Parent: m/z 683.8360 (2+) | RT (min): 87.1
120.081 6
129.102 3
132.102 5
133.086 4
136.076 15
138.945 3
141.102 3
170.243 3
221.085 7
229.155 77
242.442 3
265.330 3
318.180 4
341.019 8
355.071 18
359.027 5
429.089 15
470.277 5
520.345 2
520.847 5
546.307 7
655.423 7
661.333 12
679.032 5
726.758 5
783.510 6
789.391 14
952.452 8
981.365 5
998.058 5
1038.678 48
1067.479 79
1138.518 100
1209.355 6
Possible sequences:
  REFLDQYDAPL, very strong, 99%
Modifications: none; Elemental formula: C62H91N15O20; Error: +0.7 ppm; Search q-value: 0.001; Protein: Suppressor of cytokine signaling 3 (SOCS3, O14543); Protein positions: 215-225; Protein's organism: Homo sapiens; Precursor neutral mass: 1365.657 Da
Assignments: immonium F = 120.08 | y1 = 132.10 | immonium Y = 136.08 | y2 = 229.16 | b4 = 546.31 | b5 = 661.33 | b6 = 789.39 | b7 = 952.45 | b8 = 1067.48 | b9 = 1138.52

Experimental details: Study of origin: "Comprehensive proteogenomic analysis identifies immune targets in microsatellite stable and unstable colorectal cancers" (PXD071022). The sample comes from Homo sapiens. Sample conditions: material: primary tumor tissue (colon); clinical group: colorectal adenocarcinoma; extract: HLA class I peptides (W6/32 immunoprecipitation). The peptides were not produced by a protease digestion step. These spectra were measured on Orbitrap Ascend.